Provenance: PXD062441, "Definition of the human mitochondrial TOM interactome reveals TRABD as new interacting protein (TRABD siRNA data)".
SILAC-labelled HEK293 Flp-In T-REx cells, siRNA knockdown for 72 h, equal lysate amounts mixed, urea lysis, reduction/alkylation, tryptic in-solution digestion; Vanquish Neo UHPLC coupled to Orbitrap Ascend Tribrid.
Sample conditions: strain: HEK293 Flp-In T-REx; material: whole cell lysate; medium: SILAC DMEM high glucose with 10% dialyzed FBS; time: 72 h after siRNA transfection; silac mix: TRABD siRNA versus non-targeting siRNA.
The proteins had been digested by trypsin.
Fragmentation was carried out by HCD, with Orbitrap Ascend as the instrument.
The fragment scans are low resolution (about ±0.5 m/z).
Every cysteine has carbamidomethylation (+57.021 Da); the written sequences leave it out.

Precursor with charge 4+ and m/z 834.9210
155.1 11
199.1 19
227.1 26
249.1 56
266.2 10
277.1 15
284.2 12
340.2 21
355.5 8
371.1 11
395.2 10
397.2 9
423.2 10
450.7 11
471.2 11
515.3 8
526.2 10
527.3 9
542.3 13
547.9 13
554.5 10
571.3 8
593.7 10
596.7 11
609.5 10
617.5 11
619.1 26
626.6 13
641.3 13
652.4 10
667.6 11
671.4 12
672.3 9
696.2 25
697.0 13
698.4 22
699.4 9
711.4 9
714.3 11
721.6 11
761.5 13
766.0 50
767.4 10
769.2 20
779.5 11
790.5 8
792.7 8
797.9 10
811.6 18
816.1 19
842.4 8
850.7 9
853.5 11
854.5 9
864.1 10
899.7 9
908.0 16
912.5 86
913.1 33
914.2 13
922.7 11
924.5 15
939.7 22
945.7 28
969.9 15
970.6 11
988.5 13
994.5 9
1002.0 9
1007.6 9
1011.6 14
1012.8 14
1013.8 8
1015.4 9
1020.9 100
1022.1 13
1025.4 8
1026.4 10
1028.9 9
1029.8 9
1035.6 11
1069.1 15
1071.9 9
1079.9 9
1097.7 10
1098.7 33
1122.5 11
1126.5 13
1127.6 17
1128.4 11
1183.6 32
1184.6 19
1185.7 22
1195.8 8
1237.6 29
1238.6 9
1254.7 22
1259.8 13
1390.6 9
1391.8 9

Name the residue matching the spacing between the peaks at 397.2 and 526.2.
A residue mass of 129.0, that of glutamate (E), matches the observed gap of 129.0.

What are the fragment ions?
155.1 [y1], 249.1 [a2], 266.2 [y2-H2O], 277.1 [b2], 284.2 [y2], 397.2 [y3], 526.2 [y4], 542.3 [b9^2], 698.4 [y6], 699.4 [y6+i], 811.6 [y7 or y14-H2O^2], 864.1 [y15^2], 912.5 [y16^2], 924.5 [y8], 1020.9 [y27^3], 1127.6 [y20^2], 1183.6 [y10], 1184.6 [y10+i], 1195.8 [y21^2], 1254.7 [y11], 1391.8 [y12]

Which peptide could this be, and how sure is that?
YLPELMAEK[+8.0142]DSLDPSFTHAMQLLTAEIEK[+8.0142] (secure, 99%)

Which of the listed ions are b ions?
b2 and b9.

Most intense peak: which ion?
Ion y27^3 is the peak at m/z 1020.9: the last 27 residues (PELMAEKDSLDPSFTHAMQLLTAEIEK), charge 3+.

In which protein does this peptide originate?
KH domain-containing, RNA-binding, signal transduction-associated protein 1 (KHDRBS1, Q07666), residues 103 to 131.